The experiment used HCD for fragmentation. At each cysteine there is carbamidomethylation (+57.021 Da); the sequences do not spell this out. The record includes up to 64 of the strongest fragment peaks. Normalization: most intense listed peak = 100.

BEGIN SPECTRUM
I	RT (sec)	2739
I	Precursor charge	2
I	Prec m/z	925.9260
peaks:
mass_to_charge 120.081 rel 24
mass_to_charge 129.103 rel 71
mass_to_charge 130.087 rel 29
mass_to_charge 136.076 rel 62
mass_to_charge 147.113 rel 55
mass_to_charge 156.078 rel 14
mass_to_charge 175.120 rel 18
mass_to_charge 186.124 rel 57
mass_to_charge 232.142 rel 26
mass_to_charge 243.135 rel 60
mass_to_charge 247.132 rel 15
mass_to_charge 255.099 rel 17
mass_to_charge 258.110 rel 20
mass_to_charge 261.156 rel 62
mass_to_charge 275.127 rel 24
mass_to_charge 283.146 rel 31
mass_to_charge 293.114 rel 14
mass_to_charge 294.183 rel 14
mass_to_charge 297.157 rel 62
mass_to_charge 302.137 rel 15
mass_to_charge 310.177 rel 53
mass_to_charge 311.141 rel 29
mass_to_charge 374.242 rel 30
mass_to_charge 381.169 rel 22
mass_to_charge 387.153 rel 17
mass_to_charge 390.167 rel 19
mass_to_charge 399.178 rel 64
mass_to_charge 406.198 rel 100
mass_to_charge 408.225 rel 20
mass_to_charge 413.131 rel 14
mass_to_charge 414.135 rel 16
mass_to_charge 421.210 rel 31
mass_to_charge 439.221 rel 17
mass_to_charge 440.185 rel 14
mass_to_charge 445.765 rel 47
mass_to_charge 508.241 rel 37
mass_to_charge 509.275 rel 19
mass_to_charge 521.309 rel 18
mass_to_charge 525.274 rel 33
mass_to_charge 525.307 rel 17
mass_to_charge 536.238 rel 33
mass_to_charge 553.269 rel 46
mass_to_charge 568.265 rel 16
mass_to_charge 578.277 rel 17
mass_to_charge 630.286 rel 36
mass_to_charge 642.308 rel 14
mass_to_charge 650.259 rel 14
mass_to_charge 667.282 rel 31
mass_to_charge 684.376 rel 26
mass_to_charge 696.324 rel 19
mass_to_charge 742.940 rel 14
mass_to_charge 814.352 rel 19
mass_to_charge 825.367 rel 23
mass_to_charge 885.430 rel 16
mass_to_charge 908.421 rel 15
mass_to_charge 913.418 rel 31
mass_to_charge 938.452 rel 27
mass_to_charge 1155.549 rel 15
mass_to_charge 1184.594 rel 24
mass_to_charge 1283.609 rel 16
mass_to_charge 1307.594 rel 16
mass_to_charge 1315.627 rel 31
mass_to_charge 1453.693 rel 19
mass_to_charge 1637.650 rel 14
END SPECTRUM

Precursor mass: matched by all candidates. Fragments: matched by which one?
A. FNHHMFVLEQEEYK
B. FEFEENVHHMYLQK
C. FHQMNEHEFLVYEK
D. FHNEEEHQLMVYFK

Candidate A.

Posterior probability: 0.99
Fragment assignments:
147.113: y1
310.177: y2
439.221: y3
568.265: y4
696.324: y5
825.367: y6
938.452: y7
1184.594: y9
1315.627: y10
399.178: b3
536.238: b4
667.282: b5
814.352: b6
913.418: b7
1155.549: b9
578.277: b9(2+)
1283.609: b10
642.308: b10(2+)
129.103: y1-H2O
130.087: y1-NH3
421.210: y3-H2O
381.169: b3-H2O
650.259: b5-NH3
508.241: a4
885.430: a7
387.153: internal-EQE
120.081: F immonium
136.076: Y immonium